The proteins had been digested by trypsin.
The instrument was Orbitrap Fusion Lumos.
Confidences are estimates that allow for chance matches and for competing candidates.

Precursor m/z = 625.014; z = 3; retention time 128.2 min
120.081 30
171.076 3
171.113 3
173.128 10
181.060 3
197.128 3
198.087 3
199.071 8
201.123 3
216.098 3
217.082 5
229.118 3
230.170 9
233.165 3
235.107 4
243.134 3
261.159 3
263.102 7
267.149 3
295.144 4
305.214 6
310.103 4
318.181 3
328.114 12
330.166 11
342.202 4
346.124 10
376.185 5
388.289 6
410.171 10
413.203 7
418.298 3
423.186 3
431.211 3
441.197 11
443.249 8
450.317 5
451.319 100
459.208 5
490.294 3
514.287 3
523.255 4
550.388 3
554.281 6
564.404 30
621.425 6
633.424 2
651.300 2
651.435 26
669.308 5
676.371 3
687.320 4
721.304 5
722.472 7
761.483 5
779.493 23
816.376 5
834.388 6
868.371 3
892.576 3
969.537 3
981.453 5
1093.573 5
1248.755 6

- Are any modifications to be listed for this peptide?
  Yes. Mods: a TMTpro tag on K14.

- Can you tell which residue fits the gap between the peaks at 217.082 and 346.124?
  The distance between the peaks is 129.042, which fits the residue mass of glutamate (E), 129.043.

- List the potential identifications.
  - ESEIIDFFLGASLK[TMTpro]: very strong, 99%

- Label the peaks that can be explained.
  120.081: imm. F, 171.113: int LG, 173.128: int SL-CO, 198.087: int GAS-H2O, 199.071: b2-H2O, 201.123: int SL, 216.098: int GAS, 217.082: b2, 229.118: int ID, 233.165: int FL-CO, 235.107: int DF-CO, 243.134: int EI, 261.159: int FL, 263.102: int DF, 267.149: int FF-CO, 295.144: int FF, 305.214: cleaved tag, 318.181: int FLG, 328.114: b3-H2O, 330.166: int SEI, 342.202: int IID, 346.124: b3, 376.185: int IDF, 410.171: int DFF, 431.211: a4, 441.197: b4-H2O, 443.249: int SEII, 451.319: y1, 459.208: b4, 523.255: int IDFF, 554.281: b5-H2O, 564.404: y2, 633.424: y3-H2O, 651.435: y3, 669.308: b6-H2O, 687.320: b6, 722.472: y4, 761.483: y5-H2O, 779.493: y5, 816.376: b7-H2O, 834.388: b7, 892.576: y6, 981.453: b8

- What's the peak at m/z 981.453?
  m/z 981.453: b8, the first 8 residues (ESEIIDFF), charge 1+.

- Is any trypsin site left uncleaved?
  No site was missed.

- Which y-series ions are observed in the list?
  y1, y2, y3, y4, y5 and y6.